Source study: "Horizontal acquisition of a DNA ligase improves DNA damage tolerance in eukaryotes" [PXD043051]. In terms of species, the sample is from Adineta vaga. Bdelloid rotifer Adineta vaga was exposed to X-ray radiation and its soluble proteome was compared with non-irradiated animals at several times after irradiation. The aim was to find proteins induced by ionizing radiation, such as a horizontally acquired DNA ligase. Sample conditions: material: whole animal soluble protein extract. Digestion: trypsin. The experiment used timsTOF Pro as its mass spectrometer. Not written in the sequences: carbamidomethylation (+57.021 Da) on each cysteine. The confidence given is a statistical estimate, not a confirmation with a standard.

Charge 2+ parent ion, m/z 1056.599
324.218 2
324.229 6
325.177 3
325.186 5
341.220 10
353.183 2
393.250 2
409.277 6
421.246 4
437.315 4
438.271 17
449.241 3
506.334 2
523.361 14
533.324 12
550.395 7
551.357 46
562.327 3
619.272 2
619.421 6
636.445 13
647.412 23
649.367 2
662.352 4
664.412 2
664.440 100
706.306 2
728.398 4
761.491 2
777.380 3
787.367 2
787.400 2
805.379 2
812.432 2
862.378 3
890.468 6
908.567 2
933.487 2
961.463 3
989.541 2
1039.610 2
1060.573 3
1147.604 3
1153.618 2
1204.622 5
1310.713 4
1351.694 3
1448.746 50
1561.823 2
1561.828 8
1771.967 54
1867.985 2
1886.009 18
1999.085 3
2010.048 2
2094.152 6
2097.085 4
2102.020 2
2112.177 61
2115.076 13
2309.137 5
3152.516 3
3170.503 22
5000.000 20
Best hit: LLNPILPFGSAVLDECLLK (possible, 50%); ILNPILPFGSAVLDECLLK (possible, 50%)
These differ only by I and L, which have the same mass.
Neutral mass: 2111.183 Da
Fragment annotation (top candidate): 324.23 PIL internal; 325.19 LNP internal; 341.22 b3; 421.25 b4-NH3; 438.27 b4; 523.36 a5; 551.36 b5; 636.45 a6; 647.41 b6-NH3; 662.35 y5; 664.44 b6; 761.49 b7; 777.38 y6; 890.47 y7; 908.57 b8; 989.54 y8; 1060.57 y9; 1147.60 y10; 1204.62 y11; 1351.69 y12; 1448.75 y13; 1561.83 y14; 1771.97 y16; 1867.99 y17-H2O; 1886.01 y17; 1999.09 y18; 2112.18 precursor